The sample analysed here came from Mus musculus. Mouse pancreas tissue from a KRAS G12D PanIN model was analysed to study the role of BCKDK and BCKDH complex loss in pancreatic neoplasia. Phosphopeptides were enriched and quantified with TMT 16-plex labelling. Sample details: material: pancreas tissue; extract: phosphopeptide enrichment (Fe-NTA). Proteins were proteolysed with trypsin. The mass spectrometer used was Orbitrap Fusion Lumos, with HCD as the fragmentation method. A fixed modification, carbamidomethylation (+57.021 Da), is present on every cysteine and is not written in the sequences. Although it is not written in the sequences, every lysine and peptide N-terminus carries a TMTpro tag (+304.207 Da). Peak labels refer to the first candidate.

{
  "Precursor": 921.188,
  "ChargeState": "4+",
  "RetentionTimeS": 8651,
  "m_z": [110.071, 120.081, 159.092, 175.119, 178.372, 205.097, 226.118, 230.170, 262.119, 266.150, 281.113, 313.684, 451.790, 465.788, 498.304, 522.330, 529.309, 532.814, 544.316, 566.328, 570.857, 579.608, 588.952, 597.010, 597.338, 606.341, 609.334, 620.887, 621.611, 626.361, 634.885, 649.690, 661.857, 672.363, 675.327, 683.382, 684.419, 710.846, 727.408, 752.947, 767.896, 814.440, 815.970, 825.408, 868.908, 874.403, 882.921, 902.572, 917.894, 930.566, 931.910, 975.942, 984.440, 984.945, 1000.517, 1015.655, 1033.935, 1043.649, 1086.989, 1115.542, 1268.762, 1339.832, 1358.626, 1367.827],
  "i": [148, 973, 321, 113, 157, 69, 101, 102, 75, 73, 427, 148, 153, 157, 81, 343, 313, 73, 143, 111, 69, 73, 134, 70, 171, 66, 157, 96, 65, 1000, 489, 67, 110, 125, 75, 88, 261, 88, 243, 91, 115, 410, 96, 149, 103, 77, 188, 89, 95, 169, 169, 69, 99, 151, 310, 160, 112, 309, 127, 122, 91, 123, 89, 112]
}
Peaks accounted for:
m/z 110.07: Imm-H
m/z 159.09: Imm-W
m/z 175.12: y1+
m/z 226.12: PQ internal
m/z 266.15: PPA internal
m/z 313.68: y6++
m/z 465.79: b6++
m/z 522.33: b7++
m/z 529.31: y5+
m/z 570.86: b8++
m/z 609.33: y6-NH3+
m/z 626.36: y6+
m/z 634.89: b9++
m/z 684.42: b10++
m/z 727.41: y7+
m/z 752.95: b11++
m/z 814.44: y8+
m/z 815.97: b13-H3PO4++
m/z 902.57: a6+
m/z 930.57: b6+
m/z 1000.52: y9+
m/z 1015.66: a7+
m/z 1043.65: b7+
m/z 1115.54: y10+
m/z 1268.76: b9+
m/z 1339.83: a10+
m/z 1358.63: y12+
m/z 1367.83: b10+
Proposed peptide: RELAGVLPQVHGS[Phospho]WES[Phospho]LNEDWSTPPASVR
Chance of being right: 99%
Runners-up: none in contention
PTMs: phosphorylation on S13 and phosphorylation on S16 | Molecular formula: C150[13C]7H244N42[15N]2O54P2 | Monoisotopic mass: 3680.7350 Da | Cleavages seen: 14 of 28 | Species: Mus musculus | Stretches of unproven order: R1-V6, G12-L17, N18-E19, P25-V28